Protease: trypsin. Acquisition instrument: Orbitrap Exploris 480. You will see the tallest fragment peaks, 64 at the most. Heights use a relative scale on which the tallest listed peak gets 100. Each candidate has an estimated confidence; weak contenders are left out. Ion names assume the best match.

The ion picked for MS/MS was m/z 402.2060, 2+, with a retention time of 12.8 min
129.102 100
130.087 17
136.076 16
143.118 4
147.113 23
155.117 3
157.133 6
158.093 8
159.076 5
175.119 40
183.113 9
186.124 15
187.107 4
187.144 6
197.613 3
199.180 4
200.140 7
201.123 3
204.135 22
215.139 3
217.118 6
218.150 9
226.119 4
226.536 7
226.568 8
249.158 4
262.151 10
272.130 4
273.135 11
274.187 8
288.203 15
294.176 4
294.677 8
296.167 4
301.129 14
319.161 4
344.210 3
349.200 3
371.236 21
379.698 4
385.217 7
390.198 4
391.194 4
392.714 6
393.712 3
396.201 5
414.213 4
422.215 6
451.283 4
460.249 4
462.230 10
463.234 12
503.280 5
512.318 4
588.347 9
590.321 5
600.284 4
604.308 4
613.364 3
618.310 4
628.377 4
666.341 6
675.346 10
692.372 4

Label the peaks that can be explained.
147.113 → y1 +K
204.135 → y2 +G
319.161 → y3 +D
390.198 → y4 +A
503.280 → y5 +I
666.341 → y6 +Y
301.129 → b2 +HY
414.213 → b3 +I
600.284 → b5 +AD
129.102 → y1-H2O
130.087 → y1-NH3
186.124 → y2-H2O
187.107 → y2-NH3
396.201 → b3-H2O
273.135 → a2
136.076 → imm. Y

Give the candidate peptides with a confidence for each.
HYIADGK
Est. probability: 99%
Next best: nothing close

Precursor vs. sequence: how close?
The theoretical m/z is 402.2060, which gives an error of +0.1 ppm.

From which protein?
RND transporter (CBS1_00335, A0ABX5QPI9), residues 473 to 479.

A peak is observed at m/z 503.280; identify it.
The signal at m/z 503.280 corresponds to y5, namely the last 5 residues (IADGK), charge 1+.

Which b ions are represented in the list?
b2, b3 and b5.